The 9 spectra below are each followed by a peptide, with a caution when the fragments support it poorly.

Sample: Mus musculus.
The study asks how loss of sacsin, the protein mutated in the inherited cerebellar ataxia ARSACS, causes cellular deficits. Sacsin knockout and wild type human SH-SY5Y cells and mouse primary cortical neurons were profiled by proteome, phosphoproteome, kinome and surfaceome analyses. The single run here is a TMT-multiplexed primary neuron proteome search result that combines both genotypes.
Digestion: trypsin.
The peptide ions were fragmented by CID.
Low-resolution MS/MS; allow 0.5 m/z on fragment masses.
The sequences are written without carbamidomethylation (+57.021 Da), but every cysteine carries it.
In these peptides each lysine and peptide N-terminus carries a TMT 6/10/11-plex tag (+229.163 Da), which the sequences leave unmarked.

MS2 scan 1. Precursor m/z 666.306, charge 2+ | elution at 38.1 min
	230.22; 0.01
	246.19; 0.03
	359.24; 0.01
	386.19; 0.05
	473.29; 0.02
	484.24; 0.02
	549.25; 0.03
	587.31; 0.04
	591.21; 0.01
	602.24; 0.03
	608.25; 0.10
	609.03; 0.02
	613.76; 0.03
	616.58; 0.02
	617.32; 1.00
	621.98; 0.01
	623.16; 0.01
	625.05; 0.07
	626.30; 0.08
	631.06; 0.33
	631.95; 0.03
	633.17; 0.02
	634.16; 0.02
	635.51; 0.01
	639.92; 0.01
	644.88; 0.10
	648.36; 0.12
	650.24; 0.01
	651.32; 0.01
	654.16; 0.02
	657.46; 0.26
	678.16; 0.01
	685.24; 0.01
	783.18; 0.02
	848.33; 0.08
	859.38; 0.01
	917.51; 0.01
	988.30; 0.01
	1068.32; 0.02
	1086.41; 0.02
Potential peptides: {"SS[Phospho]GLESSEAR": 0.70, "S[Phospho]SGLESSEAR": 0.20}
Species: Mus musculus
Assigned peaks (best match): y2 246.19 | y5 549.25 | y8 848.33 | b2 484.24 | b4 654.16 | b5 783.18 | b8 1086.41 | y9-H3PO4 917.51 | b2-H3PO4 386.19 | b5-H3PO4 685.24 | b7-H3PO4 859.38 | a4 626.30 | p-H3PO4^2+ 617.32 | p-H2O^2+ 657.46

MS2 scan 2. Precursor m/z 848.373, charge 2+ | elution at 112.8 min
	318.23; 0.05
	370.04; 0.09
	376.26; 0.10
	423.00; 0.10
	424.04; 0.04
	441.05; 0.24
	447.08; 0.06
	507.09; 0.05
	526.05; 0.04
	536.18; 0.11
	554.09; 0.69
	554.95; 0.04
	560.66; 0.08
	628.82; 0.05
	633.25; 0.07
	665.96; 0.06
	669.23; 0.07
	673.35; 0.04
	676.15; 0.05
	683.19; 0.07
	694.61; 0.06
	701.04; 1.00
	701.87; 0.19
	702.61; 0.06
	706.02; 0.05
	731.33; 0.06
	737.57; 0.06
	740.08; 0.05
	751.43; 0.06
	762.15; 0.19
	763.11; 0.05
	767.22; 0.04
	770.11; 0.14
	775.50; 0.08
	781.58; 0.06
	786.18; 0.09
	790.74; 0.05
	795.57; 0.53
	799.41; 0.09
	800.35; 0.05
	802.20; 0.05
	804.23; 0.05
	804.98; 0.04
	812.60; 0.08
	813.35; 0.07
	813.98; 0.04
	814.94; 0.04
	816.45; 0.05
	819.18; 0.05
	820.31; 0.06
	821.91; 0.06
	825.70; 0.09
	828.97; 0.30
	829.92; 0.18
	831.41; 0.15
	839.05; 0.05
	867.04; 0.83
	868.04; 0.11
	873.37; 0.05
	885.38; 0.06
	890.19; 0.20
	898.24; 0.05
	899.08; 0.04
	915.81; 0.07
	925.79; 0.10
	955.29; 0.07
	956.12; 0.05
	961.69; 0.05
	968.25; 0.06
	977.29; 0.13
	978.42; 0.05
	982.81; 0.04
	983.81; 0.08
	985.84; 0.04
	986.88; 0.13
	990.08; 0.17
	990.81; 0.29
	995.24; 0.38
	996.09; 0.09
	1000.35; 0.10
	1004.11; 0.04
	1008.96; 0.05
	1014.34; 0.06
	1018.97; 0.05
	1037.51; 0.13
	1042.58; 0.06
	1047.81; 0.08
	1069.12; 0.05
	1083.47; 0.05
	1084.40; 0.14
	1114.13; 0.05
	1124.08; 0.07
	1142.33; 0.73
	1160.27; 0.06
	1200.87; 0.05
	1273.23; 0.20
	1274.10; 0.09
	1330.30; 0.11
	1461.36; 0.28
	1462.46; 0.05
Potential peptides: none found

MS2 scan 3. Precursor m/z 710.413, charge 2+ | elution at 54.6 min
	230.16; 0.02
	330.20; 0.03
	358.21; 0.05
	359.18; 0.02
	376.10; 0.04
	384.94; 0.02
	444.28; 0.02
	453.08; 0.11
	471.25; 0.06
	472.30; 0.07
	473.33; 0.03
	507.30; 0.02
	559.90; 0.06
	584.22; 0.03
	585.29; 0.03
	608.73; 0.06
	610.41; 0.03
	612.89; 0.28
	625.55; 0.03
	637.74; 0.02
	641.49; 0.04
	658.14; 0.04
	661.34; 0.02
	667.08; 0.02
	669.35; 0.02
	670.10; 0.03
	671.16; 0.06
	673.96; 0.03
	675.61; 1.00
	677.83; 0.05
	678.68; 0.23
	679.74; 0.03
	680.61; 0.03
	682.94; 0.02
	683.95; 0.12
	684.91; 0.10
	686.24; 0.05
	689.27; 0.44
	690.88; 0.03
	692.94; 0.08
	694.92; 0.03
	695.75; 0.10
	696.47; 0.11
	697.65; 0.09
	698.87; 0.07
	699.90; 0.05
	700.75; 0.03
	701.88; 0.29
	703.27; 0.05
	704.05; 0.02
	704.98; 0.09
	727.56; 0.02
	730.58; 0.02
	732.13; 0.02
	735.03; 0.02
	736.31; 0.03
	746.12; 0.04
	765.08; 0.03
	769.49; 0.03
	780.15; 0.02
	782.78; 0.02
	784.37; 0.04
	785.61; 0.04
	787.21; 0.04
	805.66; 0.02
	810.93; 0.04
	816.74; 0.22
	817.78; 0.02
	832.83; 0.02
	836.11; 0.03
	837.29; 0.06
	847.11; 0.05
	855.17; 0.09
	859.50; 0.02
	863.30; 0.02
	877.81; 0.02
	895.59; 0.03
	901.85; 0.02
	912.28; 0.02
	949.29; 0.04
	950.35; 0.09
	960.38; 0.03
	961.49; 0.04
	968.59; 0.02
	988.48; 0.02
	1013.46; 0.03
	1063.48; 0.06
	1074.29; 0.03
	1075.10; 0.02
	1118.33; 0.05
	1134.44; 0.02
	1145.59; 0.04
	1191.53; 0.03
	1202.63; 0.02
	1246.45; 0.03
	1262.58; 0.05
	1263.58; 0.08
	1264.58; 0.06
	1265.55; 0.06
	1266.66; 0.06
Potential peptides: not identified

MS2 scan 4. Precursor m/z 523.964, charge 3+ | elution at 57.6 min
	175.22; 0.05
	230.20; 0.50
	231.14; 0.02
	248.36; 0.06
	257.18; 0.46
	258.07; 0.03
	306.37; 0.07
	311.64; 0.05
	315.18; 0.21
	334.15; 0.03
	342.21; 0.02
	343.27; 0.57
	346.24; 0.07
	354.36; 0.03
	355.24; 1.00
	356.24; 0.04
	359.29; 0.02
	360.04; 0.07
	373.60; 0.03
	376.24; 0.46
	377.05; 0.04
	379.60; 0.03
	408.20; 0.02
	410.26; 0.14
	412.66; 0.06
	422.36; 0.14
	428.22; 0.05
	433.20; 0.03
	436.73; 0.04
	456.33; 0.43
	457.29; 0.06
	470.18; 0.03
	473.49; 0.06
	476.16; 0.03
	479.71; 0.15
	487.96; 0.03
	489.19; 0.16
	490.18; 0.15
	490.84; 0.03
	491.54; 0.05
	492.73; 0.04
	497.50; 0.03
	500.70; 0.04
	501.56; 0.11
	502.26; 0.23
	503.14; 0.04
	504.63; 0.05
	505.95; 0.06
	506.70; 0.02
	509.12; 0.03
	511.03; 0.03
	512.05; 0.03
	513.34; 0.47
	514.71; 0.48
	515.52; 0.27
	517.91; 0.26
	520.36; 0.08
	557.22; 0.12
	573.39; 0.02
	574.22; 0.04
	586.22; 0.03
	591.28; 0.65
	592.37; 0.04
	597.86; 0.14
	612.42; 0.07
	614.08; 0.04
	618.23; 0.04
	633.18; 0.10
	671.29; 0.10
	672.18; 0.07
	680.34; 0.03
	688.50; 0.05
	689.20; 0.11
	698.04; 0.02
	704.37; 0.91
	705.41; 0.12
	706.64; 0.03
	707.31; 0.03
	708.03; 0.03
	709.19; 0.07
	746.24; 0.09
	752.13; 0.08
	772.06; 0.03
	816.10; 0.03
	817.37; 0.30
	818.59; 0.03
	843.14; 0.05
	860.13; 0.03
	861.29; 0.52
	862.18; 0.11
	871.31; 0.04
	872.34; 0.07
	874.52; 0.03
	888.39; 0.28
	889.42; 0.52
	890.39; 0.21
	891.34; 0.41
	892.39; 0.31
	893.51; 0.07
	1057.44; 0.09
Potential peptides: {"GQSPFDPVHK": 0.75}
Assigned peaks: y1 376.24 | y2 513.34 | y2^2+ 257.18 | y3 612.42 | y4^2+ 355.24 | b3 502.26 | b5 746.24 | b6 861.29 | b7^2+ 479.71 | b8 1057.44 | b9^2+ 597.86 | b6-H2O^2+ 422.36 | b8-H2O^2+ 520.36 | p-H2O^3+ 517.91 | y1 13C 377.05 | b3 13C 503.14 | b6 13C 862.18

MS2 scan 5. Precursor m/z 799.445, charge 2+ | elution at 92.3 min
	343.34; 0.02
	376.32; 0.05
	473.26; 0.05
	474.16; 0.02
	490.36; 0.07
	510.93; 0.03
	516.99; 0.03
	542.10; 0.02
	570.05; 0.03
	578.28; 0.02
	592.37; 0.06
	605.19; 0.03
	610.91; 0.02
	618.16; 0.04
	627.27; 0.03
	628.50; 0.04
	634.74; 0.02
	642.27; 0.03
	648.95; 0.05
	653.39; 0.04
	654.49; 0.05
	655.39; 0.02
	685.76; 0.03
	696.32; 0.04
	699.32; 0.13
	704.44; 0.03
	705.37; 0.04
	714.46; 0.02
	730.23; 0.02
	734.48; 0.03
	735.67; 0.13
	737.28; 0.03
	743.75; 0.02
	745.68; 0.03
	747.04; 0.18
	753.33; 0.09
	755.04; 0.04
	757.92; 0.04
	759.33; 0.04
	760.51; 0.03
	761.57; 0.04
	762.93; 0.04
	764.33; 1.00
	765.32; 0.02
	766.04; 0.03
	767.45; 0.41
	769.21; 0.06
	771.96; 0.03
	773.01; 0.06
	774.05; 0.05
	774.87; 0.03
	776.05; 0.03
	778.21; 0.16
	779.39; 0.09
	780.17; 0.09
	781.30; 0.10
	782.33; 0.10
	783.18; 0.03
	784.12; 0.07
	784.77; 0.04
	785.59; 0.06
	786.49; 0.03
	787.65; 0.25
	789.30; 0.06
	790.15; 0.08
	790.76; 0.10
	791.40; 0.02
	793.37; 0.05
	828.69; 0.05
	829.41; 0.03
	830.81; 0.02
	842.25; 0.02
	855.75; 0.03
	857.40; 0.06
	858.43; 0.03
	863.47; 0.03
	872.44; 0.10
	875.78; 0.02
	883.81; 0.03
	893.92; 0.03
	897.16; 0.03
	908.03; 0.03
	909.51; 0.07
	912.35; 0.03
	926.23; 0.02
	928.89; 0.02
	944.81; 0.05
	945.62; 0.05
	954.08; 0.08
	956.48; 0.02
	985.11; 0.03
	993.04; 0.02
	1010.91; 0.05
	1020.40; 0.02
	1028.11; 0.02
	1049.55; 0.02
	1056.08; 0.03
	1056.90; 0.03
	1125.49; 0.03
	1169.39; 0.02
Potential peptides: unknown

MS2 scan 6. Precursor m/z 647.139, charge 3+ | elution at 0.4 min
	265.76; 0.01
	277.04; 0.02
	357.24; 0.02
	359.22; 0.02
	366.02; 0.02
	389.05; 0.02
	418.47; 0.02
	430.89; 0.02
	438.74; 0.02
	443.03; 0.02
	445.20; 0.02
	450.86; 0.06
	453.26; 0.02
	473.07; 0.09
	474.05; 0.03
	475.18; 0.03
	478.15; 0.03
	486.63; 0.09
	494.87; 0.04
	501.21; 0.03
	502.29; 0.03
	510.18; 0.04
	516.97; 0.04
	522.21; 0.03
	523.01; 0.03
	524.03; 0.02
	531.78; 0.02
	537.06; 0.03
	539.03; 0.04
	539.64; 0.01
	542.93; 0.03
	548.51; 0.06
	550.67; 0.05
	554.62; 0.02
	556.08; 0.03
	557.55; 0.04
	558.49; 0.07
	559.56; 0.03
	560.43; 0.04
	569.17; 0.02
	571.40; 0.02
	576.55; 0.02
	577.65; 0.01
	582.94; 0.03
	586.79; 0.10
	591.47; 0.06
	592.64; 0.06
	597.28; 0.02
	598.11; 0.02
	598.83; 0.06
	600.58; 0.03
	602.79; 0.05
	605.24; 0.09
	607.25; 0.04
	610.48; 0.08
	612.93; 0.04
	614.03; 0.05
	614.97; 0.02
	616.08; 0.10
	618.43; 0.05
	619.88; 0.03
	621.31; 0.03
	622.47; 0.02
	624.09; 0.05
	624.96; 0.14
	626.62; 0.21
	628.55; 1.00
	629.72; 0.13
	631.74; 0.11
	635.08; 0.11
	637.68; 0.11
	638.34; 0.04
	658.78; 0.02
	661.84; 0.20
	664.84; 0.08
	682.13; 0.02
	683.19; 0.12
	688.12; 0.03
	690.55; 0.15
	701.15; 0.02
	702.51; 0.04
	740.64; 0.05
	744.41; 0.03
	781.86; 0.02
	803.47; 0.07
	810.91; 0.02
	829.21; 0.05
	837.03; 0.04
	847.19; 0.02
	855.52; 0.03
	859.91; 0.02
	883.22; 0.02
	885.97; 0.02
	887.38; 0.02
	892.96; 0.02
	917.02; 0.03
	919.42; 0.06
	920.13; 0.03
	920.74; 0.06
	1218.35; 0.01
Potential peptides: no reliable match

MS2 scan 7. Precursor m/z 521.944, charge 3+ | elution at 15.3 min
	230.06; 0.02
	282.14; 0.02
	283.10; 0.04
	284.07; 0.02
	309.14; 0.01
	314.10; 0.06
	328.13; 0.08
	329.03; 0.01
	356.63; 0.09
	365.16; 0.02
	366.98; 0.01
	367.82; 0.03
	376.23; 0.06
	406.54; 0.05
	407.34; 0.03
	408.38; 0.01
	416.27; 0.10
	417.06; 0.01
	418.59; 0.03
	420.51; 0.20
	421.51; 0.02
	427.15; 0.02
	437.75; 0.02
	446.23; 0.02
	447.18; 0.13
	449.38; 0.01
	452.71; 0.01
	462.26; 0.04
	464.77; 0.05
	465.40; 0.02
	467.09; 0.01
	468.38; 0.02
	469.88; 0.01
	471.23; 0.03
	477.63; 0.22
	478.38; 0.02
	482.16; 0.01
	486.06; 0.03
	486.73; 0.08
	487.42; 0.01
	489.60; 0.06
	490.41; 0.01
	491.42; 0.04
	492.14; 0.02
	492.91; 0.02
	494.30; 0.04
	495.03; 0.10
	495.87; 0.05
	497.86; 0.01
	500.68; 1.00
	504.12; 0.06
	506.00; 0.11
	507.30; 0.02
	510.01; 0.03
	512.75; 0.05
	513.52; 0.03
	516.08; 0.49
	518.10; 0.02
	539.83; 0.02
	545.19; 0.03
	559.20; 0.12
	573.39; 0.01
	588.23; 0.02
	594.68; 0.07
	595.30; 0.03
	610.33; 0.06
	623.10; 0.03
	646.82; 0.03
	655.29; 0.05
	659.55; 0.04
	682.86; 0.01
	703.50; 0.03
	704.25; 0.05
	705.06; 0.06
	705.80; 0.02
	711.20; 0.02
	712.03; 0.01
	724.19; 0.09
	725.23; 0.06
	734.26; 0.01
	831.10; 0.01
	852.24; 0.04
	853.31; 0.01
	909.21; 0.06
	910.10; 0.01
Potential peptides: {"HESQQDYAK": 0.95}
PTMs: only the fixed ones | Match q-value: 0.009 | Species: Mus musculus
Assigned peaks: y1 376.23 | y2 447.18 | y3 610.33 | y5^2+ 427.15 | y6^2+ 491.42 | b4 711.20 | b4^2+ 356.63 | b5^2+ 420.51 | b6^2+ 477.63 | b7^2+ 559.20 | p-H2O^3+ 516.08 | b4 13C 712.03

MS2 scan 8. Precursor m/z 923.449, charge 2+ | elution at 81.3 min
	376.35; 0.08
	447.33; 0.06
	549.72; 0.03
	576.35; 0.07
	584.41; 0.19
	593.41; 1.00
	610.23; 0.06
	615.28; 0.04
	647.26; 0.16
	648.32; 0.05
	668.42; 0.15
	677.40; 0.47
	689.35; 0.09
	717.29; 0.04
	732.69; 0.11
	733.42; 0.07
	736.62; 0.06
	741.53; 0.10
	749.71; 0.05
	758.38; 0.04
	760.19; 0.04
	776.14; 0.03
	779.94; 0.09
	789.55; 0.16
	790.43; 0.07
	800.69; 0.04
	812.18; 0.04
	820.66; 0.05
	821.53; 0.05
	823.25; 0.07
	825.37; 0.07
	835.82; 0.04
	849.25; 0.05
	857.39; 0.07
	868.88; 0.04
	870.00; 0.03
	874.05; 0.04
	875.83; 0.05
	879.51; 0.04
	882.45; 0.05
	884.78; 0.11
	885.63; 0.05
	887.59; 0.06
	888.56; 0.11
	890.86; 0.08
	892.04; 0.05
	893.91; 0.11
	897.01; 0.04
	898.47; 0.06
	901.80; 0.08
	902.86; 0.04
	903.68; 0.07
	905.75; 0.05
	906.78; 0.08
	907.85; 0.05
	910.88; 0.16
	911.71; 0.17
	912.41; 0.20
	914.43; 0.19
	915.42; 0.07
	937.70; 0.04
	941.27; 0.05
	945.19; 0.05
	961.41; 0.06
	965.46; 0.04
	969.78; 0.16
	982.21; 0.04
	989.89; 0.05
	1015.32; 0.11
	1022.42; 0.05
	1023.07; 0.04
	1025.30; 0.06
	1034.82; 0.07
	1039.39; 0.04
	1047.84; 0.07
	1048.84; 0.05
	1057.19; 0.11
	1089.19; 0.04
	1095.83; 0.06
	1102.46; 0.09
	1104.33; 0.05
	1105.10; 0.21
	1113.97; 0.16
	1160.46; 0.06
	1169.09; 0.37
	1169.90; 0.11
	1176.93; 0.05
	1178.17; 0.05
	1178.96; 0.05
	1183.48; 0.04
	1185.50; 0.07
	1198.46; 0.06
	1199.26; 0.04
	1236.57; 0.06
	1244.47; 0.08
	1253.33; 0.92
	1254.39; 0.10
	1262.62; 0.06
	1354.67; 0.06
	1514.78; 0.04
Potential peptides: no confident match

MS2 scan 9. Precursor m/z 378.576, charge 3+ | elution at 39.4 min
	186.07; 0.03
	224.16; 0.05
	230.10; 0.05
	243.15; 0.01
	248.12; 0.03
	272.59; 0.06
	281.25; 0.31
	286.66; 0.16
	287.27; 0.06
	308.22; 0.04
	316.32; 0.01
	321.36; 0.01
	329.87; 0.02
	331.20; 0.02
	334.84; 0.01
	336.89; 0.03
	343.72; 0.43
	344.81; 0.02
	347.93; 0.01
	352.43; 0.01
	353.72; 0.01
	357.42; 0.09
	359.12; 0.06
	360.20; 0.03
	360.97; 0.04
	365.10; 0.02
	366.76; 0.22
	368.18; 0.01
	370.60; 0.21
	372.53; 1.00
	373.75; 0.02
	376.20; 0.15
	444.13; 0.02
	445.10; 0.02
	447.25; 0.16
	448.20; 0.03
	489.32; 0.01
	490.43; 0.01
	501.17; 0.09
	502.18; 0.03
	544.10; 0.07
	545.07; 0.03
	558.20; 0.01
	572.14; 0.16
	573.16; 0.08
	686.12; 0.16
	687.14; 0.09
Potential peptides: unknown